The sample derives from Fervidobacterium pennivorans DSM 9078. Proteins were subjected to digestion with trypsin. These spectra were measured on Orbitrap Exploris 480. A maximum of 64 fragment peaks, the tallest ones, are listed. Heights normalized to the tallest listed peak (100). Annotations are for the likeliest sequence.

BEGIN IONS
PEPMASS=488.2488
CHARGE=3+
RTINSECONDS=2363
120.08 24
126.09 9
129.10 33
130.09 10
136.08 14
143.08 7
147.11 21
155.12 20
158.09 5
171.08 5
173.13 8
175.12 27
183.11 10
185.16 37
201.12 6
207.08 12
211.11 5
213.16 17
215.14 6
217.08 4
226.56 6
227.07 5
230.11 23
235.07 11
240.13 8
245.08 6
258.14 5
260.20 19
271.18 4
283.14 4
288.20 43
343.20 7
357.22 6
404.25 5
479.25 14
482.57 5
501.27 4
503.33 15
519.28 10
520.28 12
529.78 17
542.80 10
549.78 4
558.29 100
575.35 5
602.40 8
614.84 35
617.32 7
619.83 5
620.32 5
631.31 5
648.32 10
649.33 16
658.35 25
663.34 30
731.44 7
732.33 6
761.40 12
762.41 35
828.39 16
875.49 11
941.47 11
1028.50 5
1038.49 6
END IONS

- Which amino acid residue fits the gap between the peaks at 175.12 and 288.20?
  A gap of 113.08 fits leucine or isoleucine (L/I), residue mass 113.08.

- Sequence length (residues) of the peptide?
  Length: 13 residues.

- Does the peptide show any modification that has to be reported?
  Yes, the peptide is modified: oxidation on M1.

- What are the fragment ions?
  175.12 is y1 +R, 288.20 is y2 +I, 617.32 is y5 +EAE, 501.27 is y8++ +LRD, 529.78 is y9++ +G, 558.29 is y10++ +G, 614.84 is y11++ +L, 658.35 is y12++ +S, 235.07 is b2 +M[+15.9949]S, 158.09 is y1-NH3, 271.18 is y2-NH3, 549.78 is y10-NH3++, 171.08 is b2-CH4SO, 207.08 is a2, 482.57 is parent-NH3+++, 240.13 is SLG-H2O internal, 258.14 is SLG internal

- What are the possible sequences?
  M[+15.9949]SLGGLRDEAEIR
Confidence: 0.99
Alternatives: none close